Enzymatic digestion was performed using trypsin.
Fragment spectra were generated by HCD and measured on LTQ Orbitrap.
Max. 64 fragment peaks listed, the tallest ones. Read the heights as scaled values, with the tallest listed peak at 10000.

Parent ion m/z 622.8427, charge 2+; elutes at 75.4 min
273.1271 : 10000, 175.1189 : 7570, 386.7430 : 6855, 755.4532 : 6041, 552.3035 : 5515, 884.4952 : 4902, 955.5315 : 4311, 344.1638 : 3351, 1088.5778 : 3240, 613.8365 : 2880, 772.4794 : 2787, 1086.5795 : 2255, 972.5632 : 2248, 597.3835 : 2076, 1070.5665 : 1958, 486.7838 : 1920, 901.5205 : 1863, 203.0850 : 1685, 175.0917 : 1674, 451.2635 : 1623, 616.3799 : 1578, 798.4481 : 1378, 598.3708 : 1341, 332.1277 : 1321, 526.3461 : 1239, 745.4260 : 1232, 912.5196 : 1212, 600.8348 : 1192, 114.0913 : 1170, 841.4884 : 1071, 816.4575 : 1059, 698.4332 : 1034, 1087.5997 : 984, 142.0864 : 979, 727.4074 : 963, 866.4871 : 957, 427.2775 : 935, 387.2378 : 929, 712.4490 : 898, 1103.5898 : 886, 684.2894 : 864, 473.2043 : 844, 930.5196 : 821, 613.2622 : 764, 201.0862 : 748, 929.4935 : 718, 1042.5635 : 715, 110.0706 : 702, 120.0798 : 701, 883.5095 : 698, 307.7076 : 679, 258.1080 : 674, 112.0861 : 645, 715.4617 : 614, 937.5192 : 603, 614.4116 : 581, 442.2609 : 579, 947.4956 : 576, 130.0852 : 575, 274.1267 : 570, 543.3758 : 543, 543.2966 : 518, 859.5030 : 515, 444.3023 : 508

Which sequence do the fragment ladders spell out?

The precursor, m/z 622.8427 with charge state 2+, has neutral mass 1243.671 Da.

y series read C-terminus first; origin at water plus a proton (19.018):
y1 175.1189: +156.1011 = R
y3 444.3023: +269.1834 = a gap (could be L/I + R, in either order)
y4 543.3758: +99.0735 = V
y5 614.4116: +71.0358 = A
y6 715.4617: +101.0501 = T
y7 772.4794: +57.0177 = G
y8 901.5205: +129.0411 = E
y9 972.5632: +71.0427 = A
y10 1103.5898: +131.0266 = M
Mass difference, last y ion to MH+: 141.09 = V with the terminal +42.01

We read the b series from the N-terminus, starting from a proton (1.007):
b1 142.0864: +141.0791 = V with the terminal +42.01
b2 273.1271: +131.0407 = M
b3 344.1638: +71.0367 = A
b4 473.2043: +129.0405 = E
b 1070.5665: +597.3622 = a stretch of undetermined residues
From the last b ion to the whole peptide (MH+ - H2O): 156.10 = R

Putting the steps together: (ac)-VMAEGTAV(269.1834 Da)R. This is not a full sequence.

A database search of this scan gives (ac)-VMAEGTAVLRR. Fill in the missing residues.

The gap of 269.1834 is LR, calculated 269.185.
Its calculated mass is 1243.671 Da, and the precursor gives 1243.671.

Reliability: 99%
Marked peaks:
mz,ion
112.0861,R-NH3 immonium
114.0913,a1
142.0864,b1
175.0917,internal-MA-CO
175.1189,y1
201.0862,internal-AE
203.0850,internal-MA
258.1080,internal-AEG
273.1271,b2
307.7076,y5++
332.1277,internal-MAE
344.1638,b3
386.7430,y7++
427.2775,y3-NH3
442.2609,y8-H2O++
444.3023,y3
451.2635,y8++
473.2043,b4
486.7838,y9++
526.3461,y4-NH3
543.2966,y10-H2O++
543.3758,y4
552.3035,y10++
597.3835,y5-NH3
613.2622,b6-H2O
613.8365,parent-H2O++
614.4116,y5
698.4332,y6-NH3
715.4617,y6
755.4532,y7-NH3
772.4794,y7
883.5095,y8-H2O
884.4952,y8-NH3
901.5205,y8
955.5315,y9-NH3
972.5632,y9
1070.5665,b10
1086.5795,y10-NH3
1103.5898,y10